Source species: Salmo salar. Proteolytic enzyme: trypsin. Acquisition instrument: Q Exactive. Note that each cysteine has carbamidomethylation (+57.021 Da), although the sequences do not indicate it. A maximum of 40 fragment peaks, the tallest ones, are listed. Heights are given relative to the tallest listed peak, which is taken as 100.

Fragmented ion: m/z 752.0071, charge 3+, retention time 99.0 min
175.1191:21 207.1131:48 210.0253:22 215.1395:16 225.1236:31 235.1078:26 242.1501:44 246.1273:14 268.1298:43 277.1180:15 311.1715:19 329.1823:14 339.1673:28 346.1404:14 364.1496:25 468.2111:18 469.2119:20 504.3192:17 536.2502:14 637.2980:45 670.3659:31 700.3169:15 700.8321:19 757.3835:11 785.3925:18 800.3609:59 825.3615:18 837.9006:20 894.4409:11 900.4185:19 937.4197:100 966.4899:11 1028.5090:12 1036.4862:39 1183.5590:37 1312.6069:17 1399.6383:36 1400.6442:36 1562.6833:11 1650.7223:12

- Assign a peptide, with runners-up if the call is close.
  - LQSFESYSEFVHYTMTER 99%

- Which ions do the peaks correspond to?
    175.1191 y1
  207.1131 internal SF-CO
  225.1236 b2-NH3
  235.1078 internal SF
  242.1501 b2
  277.1180 internal FE
  311.1715 b3-H2O
  329.1823 b3
  346.1404 internal SFE-H2O
  364.1496 internal SFE
  469.2119 y7(2+)
  536.2502 y4
  637.2980 y5
  700.3169 y11(2+)
  800.3609 y6
  825.3615 y13(2+)
  937.4197 y7
  1036.4862 y8
  1183.5590 y9
  1312.6069 y10
  1399.6383 y11
  1400.6442 y11 13C
  1562.6833 y12